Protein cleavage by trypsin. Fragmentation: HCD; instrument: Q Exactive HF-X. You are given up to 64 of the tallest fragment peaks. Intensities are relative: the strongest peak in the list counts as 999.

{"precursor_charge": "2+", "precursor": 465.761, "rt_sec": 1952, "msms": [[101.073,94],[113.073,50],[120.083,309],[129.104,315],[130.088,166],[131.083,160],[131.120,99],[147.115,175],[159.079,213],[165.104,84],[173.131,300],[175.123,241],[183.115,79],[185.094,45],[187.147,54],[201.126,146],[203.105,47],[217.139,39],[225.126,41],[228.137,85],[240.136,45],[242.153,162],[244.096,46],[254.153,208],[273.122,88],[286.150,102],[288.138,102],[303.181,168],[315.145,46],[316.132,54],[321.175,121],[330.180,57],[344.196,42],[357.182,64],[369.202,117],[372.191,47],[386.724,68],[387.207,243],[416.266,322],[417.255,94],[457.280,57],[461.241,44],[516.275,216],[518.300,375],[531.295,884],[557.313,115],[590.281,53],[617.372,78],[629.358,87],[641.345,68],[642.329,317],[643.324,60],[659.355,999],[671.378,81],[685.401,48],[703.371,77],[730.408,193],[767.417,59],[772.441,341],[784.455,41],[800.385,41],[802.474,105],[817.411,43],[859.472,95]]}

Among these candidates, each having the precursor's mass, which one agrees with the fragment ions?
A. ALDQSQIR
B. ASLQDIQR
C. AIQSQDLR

B. How many b and y ions match? 2 for A, 9 for B and 2 for C.

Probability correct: 0.99
Peak identities:
m/z 659.355: y5
m/z 531.295: y4
m/z 772.441: y6
m/z 416.266: y3
m/z 642.329: y5-NH3
m/z 173.131: internal SL-CO
m/z 175.123: y1
m/z 159.079: b2
m/z 254.153: b3-H2O
m/z 303.181: y2
m/z 242.153: internal LQ
m/z 131.083: a2
m/z 201.126: internal SL
m/z 321.175: y5-H2O 2+
m/z 859.472: y7
m/z 101.073: imm(Q)
m/z 183.115: internal SL-H2O
m/z 386.724: y6 2+
m/z 641.345: y5-H2O
m/z 357.182: internal LQD
m/z 330.180: y5 2+
m/z 244.096: internal QD
Another precursor seems to contribute: TTTIFGHR (2+, m/z 466.76): b2 203.105, y3 369.202, y4 516.275, y5 629.358, y6 730.408